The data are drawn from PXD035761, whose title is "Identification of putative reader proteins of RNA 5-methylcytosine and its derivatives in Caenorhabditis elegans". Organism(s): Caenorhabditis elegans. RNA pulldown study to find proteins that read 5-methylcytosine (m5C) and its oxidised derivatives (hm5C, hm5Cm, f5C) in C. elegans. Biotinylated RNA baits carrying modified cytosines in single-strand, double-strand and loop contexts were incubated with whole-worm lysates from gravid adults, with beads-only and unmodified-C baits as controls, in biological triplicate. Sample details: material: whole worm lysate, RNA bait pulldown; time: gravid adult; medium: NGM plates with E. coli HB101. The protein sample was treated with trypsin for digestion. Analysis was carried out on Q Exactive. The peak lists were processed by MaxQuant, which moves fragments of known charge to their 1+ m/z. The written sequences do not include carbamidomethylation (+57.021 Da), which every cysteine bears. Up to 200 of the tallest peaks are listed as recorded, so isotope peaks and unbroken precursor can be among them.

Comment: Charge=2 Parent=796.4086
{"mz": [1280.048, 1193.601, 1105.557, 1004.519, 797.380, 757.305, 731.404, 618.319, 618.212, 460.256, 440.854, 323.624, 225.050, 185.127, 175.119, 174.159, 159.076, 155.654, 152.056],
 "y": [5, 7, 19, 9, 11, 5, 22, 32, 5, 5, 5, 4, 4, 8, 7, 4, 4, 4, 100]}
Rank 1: LATNSTCLLSAGIDR [confident]
Formula: C65H114N20O24S
Mass error: -0.6 ppm
Matched intensity: 41%
Bonds covered: 7 of 14
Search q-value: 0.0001
Source protein: U3 small nucleolar RNA-associated protein 15 homolog (CELE_Y23H5B.5, Q9N477)
Location: 268-282
Marked peaks: 159.076 (internal SA); 175.119 (y1+); 185.127 (b2+); 460.256 (y4+); 618.319 (y6+); 731.404 (y7+); 1004.519 (y9+); 1105.557 (y10+)